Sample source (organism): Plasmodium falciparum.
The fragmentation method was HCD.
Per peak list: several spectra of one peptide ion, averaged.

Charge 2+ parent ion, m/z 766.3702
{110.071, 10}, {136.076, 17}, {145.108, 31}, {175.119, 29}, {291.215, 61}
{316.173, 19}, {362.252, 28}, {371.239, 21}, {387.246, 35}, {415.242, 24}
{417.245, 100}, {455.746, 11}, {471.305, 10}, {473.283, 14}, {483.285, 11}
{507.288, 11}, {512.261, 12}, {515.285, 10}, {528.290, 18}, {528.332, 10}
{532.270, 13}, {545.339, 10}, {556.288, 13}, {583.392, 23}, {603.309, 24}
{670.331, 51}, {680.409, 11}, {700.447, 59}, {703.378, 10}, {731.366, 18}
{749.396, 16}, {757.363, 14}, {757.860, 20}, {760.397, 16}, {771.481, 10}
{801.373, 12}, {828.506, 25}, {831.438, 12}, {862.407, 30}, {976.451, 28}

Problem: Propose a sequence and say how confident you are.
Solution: (itraq4)-FTYNMQADLER
Assignment confidence: 99%

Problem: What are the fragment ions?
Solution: 136.076 = immonium Y | 145.108 = tag ion | 175.119 = y1 | 417.245 = y3 | 528.290 = a3 | 532.270 = y4 | 556.288 = b3 | 603.309 = y5 | 670.331 = b4 | 731.366 = y6 | 757.363 = precursor-H2O^2 | 757.860 = precursor-NH3^2 | 801.373 = b5 | 862.407 = y7 | 976.451 = y8